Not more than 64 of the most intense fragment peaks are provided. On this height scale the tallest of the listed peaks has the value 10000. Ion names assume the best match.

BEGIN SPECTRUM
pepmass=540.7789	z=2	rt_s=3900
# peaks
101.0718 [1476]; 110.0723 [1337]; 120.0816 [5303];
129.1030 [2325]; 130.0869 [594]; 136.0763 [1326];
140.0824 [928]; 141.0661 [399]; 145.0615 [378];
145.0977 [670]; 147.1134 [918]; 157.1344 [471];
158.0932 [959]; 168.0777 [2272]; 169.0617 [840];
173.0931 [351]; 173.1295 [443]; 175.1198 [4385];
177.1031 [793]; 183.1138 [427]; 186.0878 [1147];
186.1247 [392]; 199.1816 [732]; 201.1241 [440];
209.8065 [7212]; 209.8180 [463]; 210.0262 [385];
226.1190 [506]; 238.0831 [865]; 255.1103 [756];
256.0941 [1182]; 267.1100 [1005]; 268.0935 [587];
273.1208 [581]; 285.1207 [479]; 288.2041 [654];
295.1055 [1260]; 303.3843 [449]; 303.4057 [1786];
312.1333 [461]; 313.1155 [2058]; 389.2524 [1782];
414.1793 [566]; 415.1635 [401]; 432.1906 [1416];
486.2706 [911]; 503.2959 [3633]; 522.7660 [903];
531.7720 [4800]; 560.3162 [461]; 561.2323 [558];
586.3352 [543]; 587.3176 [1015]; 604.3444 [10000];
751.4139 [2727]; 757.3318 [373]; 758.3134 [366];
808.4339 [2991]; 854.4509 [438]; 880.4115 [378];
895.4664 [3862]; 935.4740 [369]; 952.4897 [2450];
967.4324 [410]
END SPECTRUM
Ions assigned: [(101.07, "a1"), (120.08, "immonium F"), (145.06, "internal GS"), (158.09, "a2"), (168.08, "b2-H2O"), (169.06, "b2-NH3"), (175.12, "y1"), (186.09, "b2"), (255.11, "b3-H2O"), (256.09, "b3-NH3"), (273.12, "b3"), (288.20, "y2"), (312.13, "b4-H2O"), (313.12, "b4-NH3"), (389.25, "y3"), (486.27, "y4-NH3"), (503.30, "y4"), (531.77, "precursor-H2O^2+"), (561.23, "b6-NH3"), (586.34, "y5-H2O"), (587.32, "y5-NH3"), (604.34, "y5"), (751.41, "y6"), (808.43, "y7"), (895.47, "y8"), (952.49, "y9")]
ID: QGSGFTNTIR - almost certain
Mods: none | Molecular formula: C45H73N15O16 | Monoisotopic mass: 1079.5360 Da | Mass error: +6.7 ppm | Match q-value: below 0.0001 | Protein: Pyruvate kinase (Pyk, O62619) | Protein positions: 519-528 | Protein's organism: Drosophila melanogaster | Observed mass: 1079.543 Da | Order not fixed by the main ion series: none

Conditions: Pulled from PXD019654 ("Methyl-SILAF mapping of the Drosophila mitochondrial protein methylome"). Sample origin: Drosophila melanogaster. Digestion was done with trypsin. The fragmentation method was HCD.